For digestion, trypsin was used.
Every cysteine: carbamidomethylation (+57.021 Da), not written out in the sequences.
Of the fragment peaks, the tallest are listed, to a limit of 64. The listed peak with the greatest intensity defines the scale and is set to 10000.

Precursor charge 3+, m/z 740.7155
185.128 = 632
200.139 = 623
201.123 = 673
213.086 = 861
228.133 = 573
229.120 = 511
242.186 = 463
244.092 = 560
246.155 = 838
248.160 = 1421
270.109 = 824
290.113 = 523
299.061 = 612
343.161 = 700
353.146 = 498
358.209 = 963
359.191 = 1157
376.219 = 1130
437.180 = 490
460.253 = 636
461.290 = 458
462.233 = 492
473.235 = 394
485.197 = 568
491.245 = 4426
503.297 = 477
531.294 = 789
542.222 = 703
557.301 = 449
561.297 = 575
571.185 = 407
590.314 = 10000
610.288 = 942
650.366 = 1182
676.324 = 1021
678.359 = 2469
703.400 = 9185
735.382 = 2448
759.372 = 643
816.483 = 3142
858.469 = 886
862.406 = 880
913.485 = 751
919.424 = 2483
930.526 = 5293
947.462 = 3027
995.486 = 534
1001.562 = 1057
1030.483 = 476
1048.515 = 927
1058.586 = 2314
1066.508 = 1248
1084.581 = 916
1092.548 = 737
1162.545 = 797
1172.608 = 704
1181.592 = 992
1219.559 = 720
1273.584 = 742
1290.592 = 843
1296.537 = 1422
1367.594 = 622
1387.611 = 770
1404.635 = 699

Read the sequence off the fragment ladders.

Precursor at m/z 740.7155 and 3+, hence neutral mass 2219.125 Da.

The y series is read from the C-terminus and starts from water plus a proton (19.018):
y2 248.160: +229.142 = a gap consistent with K + T
y3 376.219: +128.059 = Q
y4 491.245: +115.026 = D
y5 590.314: +99.069 = V
y6 703.400: +113.086 = L/I
y7 816.483: +113.083 = L/I
y8 930.526: +114.043 = N
y9 1001.562: +71.036 = A
y10 1058.586: +57.024 = G
Remaining mass between the last y ion and MH+: 1161.55 = an unread stretch

b series, read from the N-terminus, beginning at a proton (1.007):
b2 242.186: +241.179 = a gap consistent with K + L/I
b? 460.253: +218.067 = a gap consistent with A + M(+15.99), or M + S
b? 531.294: +71.041 = A
b? 678.359: +147.065 = F
b? 735.382: +57.023 = G
b? 947.462: +212.080 = a gap consistent with D + P
b? 1048.515: +101.053 = T
b? 1162.545: +114.030 = N
b? 1219.559: +57.014 = G
b? 1404.635: +185.076 = a gap consistent with A + N, or G + Q

These singly charged ions give only part of the sequence: [gap 241.179][gap 218.067]AFG[gap 212.080]TNGANLLVDQ[gap 229.142]. Any L could be I.

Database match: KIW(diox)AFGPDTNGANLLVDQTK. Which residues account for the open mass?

241.179 = KI (calculated 241.179)
218.067 = W(diox) (calculated 218.069)
212.080 = PD (calculated 212.080)
229.142 = TK (calculated 229.143)
Whole peptide: calculated 2219.122 Da, measured 2219.125.

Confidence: 90%
Fragment matches: 200.14: internal NL-CO; 213.09: internal PD; 228.13: internal NL; 242.19: b2; 244.09: internal DQ; 248.16: y2; 270.11: internal GPD; 290.11: internal W(diox)A; 343.16: internal VDQ; 358.21: y3-H2O; 359.19: y3-NH3; 376.22: y3; 437.18: internal W(diox)AF; 460.25: b3; 473.24: y4-H2O; 485.20: internal PDTNG; 491.25: y4; 503.30: a4; 531.29: b4; 590.31: y5; 610.29: b11²⁺; 650.37: a5; 678.36: b5; 703.40: y6; 735.38: b6; 759.37: b14²⁺; 816.48: y7; 913.49: y8-NH3; 930.53: y8; 947.46: b8; 1001.56: y9; 1048.52: b9; 1058.59: y10; 1162.55: b10; 1219.56: b11; 1273.58: b12-NH3; 1387.61: b13-NH3; 1404.64: b13